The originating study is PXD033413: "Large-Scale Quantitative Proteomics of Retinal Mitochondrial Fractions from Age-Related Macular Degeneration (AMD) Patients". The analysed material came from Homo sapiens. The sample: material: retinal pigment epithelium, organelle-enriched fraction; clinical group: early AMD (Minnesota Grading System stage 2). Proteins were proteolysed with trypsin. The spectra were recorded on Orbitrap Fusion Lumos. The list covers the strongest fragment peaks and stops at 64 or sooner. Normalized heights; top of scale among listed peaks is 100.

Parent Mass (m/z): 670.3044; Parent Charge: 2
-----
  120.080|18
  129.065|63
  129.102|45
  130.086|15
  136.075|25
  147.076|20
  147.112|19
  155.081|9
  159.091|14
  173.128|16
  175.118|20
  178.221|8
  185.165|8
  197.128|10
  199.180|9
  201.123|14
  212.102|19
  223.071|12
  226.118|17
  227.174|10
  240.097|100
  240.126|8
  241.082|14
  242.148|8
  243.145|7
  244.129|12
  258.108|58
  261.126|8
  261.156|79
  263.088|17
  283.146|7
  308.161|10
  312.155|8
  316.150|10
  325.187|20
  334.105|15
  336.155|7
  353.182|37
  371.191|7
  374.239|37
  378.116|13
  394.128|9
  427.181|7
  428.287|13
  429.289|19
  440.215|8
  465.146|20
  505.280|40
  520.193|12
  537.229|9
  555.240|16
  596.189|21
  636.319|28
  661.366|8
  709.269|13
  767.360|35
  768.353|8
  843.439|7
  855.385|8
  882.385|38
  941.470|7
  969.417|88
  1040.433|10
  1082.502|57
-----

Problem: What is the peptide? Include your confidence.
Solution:
1. EQLSDMMMINK (prob. 99%)

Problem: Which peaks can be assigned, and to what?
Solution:
| m/z | ion |
|---|---|
| 240.10 | b2-H2O |
| 969.42 | y8 |
| 261.16 | y2 |
| 258.11 | b2 |
| 1082.50 | y9 |
| 129.10 | y1-H2O |
| 505.28 | y4 |
| 882.39 | y7 |
| 353.18 | b3-H2O |
| 374.24 | y3 |
| 767.36 | y6 |
| 636.32 | y5 |
| 465.15 | internal SDMM |
| 147.11 | y1 |
| 263.09 | internal MM |
| 173.13 | internal LS-CO |
| 555.24 | b5-H2O |
| 334.11 | internal SDM |
| 130.09 | y1-NH3 |
| 201.12 | internal LS |
| 241.08 | b2-NH3 |
| 378.12 | internal DMM |
| 244.13 | y2-NH3 |
| 316.15 | internal LSD |
| 394.13 | internal MMM |
| 242.15 | internal QL |
| 440.22 | b4-H2O |
| 243.15 | y2-H2O |
| 371.19 | b3 |